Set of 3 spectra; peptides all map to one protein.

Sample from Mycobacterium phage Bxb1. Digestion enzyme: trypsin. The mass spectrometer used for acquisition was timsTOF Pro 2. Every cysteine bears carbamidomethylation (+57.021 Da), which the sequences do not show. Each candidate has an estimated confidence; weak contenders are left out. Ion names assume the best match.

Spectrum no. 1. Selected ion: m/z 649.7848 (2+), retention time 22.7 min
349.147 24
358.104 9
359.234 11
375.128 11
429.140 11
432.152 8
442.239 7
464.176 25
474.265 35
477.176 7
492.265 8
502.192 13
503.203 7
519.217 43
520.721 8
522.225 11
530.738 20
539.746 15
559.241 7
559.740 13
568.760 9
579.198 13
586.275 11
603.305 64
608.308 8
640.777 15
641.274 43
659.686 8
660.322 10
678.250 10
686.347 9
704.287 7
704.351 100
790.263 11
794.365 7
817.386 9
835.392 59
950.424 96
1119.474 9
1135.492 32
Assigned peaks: y3 (359.234); y4 (474.265); y5 (603.305); y6 (704.351); y7 (835.392); y8 (950.424); y9^2+ (539.746); y10 (1135.492); b3 (349.147); b4 (464.176); y5-NH3 (586.275); y6-H2O (686.347); y7-H2O (817.386); y9-H2O^2+ (530.738); y10-H2O^2+ (559.241); y10-NH3^2+ (559.740); b6-H2O (678.250); precursor-H2O^2+ (640.777); precursor-NH3^2+ (641.274); int QDM (375.128); int GQDM (432.152)
Sequences that fit:
- YGQDMTEDIAR | 0.99

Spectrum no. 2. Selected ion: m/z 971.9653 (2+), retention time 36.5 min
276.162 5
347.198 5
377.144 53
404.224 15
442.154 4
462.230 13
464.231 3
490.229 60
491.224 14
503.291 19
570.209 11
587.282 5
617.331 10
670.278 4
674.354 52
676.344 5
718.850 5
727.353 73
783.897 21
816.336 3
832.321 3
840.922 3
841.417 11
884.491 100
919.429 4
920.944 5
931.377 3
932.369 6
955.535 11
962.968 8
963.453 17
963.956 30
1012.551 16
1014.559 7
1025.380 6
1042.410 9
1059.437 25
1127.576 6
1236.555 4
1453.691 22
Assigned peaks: y2 (276.162); y3 (347.198); y4 (404.224); y5 (503.291); y6 (617.331); y7 (674.354); y9 (884.491); y10 (955.535); y11 (1012.551); y12 (1127.576); y15 (1453.691); y15^2+ (727.353); y16^2+ (783.897); y17^2+ (840.922); b3 (377.144); b4 (490.229); b5 (587.282); b8 (931.377); b10 (1059.437); y15-NH3^2+ (718.850); b10-NH3 (1042.410); a4 (462.230); precursor-H2O^2+ (962.968); precursor-NH3^2+ (963.453); int PDND (442.154); precursor-NH3^2+ isotope (963.956)
Sequences that fit:
- DFNLPDNDGAPIGNVGATR | 0.99

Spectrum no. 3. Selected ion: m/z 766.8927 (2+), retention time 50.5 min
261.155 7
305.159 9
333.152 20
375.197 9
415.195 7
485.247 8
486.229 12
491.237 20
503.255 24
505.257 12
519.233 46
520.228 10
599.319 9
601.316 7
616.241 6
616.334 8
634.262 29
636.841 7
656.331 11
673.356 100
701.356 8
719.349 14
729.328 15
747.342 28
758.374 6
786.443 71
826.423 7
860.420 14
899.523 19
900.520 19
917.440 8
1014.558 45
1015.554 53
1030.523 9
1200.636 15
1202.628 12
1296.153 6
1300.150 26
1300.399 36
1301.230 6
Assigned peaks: y2 (261.155); y3 (375.197); y4 (503.255); y5 (616.334); y6 (673.356); y7 (786.443); y8 (899.523); y9 (1014.558); y10 (1200.636); b4 (333.152); b5 (519.233); b6 (634.262); b7 (747.342); b8 (860.420); b9 (917.440); b10 (1030.523); y4-H2O (485.247); y4-NH3 (486.229); y5-NH3 (599.319); y6-NH3 (656.331); y12-NH3^2+ (701.356); b6-H2O (616.241); b7-H2O (729.328); a4 (305.159); a5 (491.237); a7 (719.349); precursor-NH3^2+ (758.374); int WDI (415.195); y8 isotope (900.520); y9 isotope (1015.554)
Sequences that fit:
- GGFAWDILGIQNNK | 0.99

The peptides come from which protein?
Minor tail protein (29, Q9B092).

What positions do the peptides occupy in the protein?
YGQDMTEDIAR (24-34), GGFAWDILGIQNNK (208-221), DFNLPDNDGAPIGNVGATR (353-371).

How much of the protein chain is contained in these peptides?
Of 617 residues, they cover 44 (7%).